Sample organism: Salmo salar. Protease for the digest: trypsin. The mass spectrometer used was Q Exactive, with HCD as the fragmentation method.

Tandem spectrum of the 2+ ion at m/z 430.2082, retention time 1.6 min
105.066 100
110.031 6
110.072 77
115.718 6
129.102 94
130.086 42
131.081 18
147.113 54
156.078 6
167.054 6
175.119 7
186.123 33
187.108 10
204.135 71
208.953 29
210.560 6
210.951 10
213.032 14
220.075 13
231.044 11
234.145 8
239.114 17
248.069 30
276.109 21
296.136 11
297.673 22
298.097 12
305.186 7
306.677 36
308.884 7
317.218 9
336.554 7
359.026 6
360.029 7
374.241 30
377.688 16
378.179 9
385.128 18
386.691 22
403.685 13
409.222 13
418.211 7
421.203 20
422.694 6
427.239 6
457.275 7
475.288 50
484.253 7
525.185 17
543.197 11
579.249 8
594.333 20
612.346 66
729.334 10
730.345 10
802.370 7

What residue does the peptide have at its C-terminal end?
Lysine [K].

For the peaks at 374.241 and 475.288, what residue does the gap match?
Gap of 101.047 observed, consistent with residue mass 101.048 for threonine (T).

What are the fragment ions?
immonium H (110.072), y1-H2O (129.102), y1-NH3 (130.086), y1 (147.113), y2-H2O (186.123), y2-NH3 (187.108), y2 (204.135), a2 (220.075), int(HT) (239.114), b2 (248.069), int(HTG) (296.136), y6-H2O 2+ (297.673), int(C(+57.02)H) (298.097), y6 2+ (306.677), y3 (317.218), y4 (374.241), y7-H2O 2+ (377.688), y7-NH3 2+ (378.179), b3 (385.128), y7 2+ (386.691), int(HTGL) (409.222), parent-H2O 2+ (421.203), y5-H2O (457.275), y5 (475.288), b5-H2O (525.185), b5 (543.197), y6-H2O (594.333), y6 (612.346)

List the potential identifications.
#1 SC(+57.02)HTGLGK (confidence 99%)